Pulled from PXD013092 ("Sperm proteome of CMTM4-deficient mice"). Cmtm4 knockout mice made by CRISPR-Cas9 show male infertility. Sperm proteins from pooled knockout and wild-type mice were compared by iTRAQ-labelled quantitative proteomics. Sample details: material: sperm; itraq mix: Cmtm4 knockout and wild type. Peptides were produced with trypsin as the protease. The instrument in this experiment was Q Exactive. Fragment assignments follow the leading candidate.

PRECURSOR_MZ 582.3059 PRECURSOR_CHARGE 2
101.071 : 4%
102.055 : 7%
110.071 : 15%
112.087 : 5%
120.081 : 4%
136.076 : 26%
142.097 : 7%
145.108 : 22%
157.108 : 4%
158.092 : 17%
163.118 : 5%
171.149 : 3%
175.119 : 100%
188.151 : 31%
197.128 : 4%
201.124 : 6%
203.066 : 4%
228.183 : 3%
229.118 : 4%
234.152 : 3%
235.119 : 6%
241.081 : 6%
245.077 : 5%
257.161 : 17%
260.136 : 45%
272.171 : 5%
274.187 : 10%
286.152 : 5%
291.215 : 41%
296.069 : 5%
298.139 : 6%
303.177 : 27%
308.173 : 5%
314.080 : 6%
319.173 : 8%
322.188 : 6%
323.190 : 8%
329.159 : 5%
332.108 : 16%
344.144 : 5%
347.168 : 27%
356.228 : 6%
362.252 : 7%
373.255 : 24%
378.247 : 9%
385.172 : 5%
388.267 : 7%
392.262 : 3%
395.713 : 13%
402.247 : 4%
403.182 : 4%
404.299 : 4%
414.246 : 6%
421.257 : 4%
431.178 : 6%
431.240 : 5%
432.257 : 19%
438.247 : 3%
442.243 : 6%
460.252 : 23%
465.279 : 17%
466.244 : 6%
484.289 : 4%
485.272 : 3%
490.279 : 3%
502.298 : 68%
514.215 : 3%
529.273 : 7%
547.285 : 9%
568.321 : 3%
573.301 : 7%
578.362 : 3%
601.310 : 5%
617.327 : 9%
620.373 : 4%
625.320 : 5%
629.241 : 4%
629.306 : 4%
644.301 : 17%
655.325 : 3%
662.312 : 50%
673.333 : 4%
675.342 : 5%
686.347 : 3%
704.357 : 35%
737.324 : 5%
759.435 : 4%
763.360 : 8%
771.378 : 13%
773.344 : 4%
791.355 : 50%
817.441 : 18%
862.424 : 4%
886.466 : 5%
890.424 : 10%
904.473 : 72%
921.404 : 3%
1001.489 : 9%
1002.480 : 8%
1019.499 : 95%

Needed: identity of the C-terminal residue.
Arginine [R].

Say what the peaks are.
102.055 immonium E, 112.087 immonium R-NH3, 145.108 whole tag, 157.108 y1-H2O, 158.092 y1-NH3, 175.119 y1, 201.124 SL internal, 203.066 SD internal, 229.118 EV internal, 245.077 DE internal, 257.161 y2-NH3, 260.136 b1, 274.187 y2, 319.173 a2, 329.159 b2-H2O, 332.108 SDE internal, 344.144 DEV internal, 347.168 b2, 356.228 y3-NH3, 373.255 y3, 403.182 SLSD internal, 431.178 SDEV internal, 432.257 a3, 442.243 b3-H2O, 460.252 b3, 484.289 y4-H2O, 485.272 y4-NH3, 502.298 y4, 529.273 b4-H2O, 547.285 b4, 573.301 precursor-H2O^2, 617.327 y5, 644.301 b5-H2O, 662.312 b5, 686.347 y6-H2O, 704.357 y6, 763.360 a6, 773.344 b6-H2O, 791.355 b6, 817.441 y7, 862.424 a7, 886.466 y8-H2O, 890.424 b7, 904.473 y8

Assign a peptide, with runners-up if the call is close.
[iTRAQ4plex]-DSLSDEVVR
Estimated confidence: 99%

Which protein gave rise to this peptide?
Hydroxysteroid dehydrogenase-like protein 2 (Hsdl2, Q2TPA8), residues 391 to 399.

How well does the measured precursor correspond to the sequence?
Referenced to the computed m/z of 582.3049, the error is +1.8 ppm.

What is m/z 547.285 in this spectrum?
Peak at m/z 547.285, assigned b4: the first 4 residues (DSLS), charge 1+.